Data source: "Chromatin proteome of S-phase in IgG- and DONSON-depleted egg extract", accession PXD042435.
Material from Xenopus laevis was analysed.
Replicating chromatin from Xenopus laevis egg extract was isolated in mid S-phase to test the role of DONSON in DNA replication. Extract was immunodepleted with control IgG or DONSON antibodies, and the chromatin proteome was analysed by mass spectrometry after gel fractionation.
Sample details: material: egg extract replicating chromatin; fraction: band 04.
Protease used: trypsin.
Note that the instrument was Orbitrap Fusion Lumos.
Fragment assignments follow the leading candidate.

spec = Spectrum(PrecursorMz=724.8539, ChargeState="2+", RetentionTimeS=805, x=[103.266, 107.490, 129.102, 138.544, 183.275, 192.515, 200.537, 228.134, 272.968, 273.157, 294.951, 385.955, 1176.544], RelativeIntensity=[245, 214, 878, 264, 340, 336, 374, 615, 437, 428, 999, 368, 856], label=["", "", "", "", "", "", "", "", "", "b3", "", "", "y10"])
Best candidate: KGSPDKMAEMQAR
ID confidence: 60%